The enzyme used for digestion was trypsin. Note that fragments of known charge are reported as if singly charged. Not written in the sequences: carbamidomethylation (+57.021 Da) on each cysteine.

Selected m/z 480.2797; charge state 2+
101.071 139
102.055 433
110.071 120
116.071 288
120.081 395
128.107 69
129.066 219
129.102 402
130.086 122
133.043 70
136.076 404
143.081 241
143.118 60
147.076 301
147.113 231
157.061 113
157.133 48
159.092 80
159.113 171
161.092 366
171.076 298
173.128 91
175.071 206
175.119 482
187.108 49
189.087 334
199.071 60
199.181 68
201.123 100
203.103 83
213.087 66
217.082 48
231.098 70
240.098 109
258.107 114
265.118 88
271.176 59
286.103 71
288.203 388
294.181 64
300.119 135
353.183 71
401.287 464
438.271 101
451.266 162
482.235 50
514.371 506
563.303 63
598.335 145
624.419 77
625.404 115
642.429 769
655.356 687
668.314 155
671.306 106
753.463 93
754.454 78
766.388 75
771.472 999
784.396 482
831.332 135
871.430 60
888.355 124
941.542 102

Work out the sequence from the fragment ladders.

The precursor has m/z 480.2797 and charge 2+, which gives a neutral mass of 958.545 Da.

The y ladder begins at 19.018 (water plus a proton) and is read from the C-terminus:
y1 175.119: +156.101 = R
y2 288.203: +113.084 = L/I
y3 401.287: +113.084 = L/I
y4 514.371: +113.084 = L/I
y5 642.429: +128.058 = Q
y6 771.472: +129.043 = E
Beyond the last y ion, up to the whole peptide (MH+): 188.08 = perhaps G + M, or S + T (order unknown)

From these steps alone: [188.08 Da]EQLLLR. L is written for L/I.

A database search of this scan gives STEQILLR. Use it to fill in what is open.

188.08: ST, 188.080 by calculation
The whole peptide comes to 958.545 Da, against 958.545 measured.

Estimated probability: 99%
Fragment annotation:
y6	771.47
y5	642.43
y4	514.37
y1	175.12
y3	401.29
immonium E	102.06
y2	288.20
a2	161.09
b2	189.09
b2-H2O	171.08
immonium Q	101.07
b3-H2O	300.12
y5-NH3	625.40
y6-H2O	753.46
y2-NH3	271.18